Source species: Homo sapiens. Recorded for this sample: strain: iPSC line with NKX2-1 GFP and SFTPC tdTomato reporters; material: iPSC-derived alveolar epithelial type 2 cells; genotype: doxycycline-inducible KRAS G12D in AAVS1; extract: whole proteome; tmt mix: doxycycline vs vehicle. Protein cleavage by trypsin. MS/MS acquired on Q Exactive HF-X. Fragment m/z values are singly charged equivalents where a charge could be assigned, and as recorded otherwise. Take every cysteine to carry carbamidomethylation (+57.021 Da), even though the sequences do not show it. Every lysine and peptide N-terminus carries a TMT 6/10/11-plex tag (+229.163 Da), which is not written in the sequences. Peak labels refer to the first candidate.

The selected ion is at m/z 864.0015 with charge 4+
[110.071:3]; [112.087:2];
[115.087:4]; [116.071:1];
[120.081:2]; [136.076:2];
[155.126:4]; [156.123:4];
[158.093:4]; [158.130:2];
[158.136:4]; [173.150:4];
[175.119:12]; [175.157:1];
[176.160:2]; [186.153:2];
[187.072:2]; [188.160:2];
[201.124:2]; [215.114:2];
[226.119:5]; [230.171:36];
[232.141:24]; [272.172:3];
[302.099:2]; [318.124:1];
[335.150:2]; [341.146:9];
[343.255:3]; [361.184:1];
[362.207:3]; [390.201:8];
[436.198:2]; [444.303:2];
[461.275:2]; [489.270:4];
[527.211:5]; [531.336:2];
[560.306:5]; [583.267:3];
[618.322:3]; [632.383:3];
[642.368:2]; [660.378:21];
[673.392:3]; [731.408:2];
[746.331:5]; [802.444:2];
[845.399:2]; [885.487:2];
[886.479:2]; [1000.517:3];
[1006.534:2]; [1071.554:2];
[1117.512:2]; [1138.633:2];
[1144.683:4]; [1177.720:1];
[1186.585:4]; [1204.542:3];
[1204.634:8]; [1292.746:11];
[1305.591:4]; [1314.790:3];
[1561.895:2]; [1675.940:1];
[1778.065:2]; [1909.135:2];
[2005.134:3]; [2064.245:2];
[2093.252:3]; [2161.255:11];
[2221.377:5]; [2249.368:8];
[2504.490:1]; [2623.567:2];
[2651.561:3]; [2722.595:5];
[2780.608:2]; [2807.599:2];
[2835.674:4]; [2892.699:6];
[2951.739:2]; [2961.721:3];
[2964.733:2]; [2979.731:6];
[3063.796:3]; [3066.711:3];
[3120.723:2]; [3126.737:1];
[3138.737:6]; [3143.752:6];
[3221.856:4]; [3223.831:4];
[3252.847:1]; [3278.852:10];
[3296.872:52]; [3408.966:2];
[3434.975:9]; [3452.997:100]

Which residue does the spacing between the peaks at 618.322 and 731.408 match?
They sit 113.086 apart, and that matches leucine or isoleucine (L/I) (residue mass 113.084).

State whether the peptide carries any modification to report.
No, there is none to report.

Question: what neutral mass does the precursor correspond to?
3451.977 Da, which is the difference m/z − 1.00728 multiplied by 4.

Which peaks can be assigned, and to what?
175.119 y1 +R, 232.141 y2 +G, 361.184 y3 +E, 618.322 y6 +GSI, 731.408 y7 +L, 802.444 y8 +A, 1006.534 y10 +GF, 1204.634 y12 +PT, 1561.895 y13 +K, 1675.940 y14 +N, 2161.255 y16 +KQ, 2780.608 y19 +FKD, 2964.733 y21 +AI, 3063.796 y22 +V, 390.201 b1 +C, 489.270 b2 +V, 560.306 b3 +A, 673.392 b4 +I, 1177.720 b6 +FK, 1292.746 b7 +D, 1778.065 b9 +KQ, 2249.368 b11 +NK, 2504.490 b14 +PTG, 2651.561 b15 +F, 2722.595 b16 +A, 2835.674 b17 +L, 2892.699 b18 +G, 2979.731 b19 +S, 3221.856 b21 +IE, 158.093 y1-NH3, 215.114 y2-NH3, 2961.721 b19-H2O, 362.207 a1, 461.275 a2, 2221.377 a11, 2623.567 a15, 2951.739 a19, 3452.997 precursor, 112.087 immonium R-NH3, 120.081 immonium F, 230.171 cleaved tag

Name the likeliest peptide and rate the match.
CVAIFKDKQNKPTGFALGSIEGR
Reliability: 99%

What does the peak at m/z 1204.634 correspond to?
m/z 1204.634 is due to y12, that is, the last 12 residues (PTGFALGSIEGR), charge 1+.